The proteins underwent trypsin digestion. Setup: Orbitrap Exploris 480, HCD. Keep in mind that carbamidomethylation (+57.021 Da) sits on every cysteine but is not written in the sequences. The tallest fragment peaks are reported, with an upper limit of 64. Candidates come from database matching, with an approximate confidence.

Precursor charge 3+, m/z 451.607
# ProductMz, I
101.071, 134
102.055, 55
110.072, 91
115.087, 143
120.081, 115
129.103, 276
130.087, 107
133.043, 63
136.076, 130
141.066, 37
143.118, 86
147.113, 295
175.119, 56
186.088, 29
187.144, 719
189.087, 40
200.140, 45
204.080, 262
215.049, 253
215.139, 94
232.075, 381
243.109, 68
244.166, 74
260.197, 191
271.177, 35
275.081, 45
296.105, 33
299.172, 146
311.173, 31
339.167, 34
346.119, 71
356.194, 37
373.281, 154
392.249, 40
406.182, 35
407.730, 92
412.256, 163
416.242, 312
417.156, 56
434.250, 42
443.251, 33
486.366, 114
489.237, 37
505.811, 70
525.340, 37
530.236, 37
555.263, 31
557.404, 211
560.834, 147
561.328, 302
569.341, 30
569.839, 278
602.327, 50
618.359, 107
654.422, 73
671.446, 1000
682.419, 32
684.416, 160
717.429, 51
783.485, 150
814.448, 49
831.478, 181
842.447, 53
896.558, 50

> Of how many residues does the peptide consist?
It contains 12 residues.

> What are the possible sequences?
TIQNIVGNRLPK, near certain

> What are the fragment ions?
m/z 101.071: imm. Q
m/z 129.103: y(1)-H2O
m/z 130.087: y(1)-NH3
m/z 147.113: y(1)
m/z 187.144: a(2)
m/z 215.139: b(2)
m/z 244.166: y(2)
m/z 356.194: int. IQN
m/z 392.249: y(7)++
m/z 505.811: y(9)++
m/z 561.328: y(10)-NH3++
m/z 569.839: y(10)++
m/z 684.416: y(6)
m/z 783.485: y(7)